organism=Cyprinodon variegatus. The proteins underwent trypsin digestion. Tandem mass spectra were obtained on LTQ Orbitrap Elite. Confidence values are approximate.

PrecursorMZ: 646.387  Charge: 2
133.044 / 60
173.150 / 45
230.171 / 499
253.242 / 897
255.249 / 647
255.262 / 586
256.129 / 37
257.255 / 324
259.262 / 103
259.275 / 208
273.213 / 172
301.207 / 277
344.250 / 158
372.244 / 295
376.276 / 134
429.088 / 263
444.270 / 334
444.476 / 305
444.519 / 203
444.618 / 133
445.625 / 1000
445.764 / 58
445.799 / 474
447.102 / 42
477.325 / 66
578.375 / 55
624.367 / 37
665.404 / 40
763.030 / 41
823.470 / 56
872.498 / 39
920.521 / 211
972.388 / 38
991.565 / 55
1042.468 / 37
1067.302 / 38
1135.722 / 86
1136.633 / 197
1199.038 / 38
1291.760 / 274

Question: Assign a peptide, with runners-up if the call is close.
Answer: [TMT6plex]-AAPASSTTK[TMT6plex]
Posterior probability: 0.99

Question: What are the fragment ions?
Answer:
* 230.171 = tag ion
* 273.213 = a1
* 301.207 = b1
* 344.250 = a2
* 372.244 = b2
* 376.276 = y1
* 477.325 = y2
* 578.375 = y3
* 665.404 = y4
* 823.470 = y6
* 920.521 = y7
* 991.565 = y8
* 1291.760 = p

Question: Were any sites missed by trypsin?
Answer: No, none.

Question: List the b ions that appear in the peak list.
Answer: b1 and b2.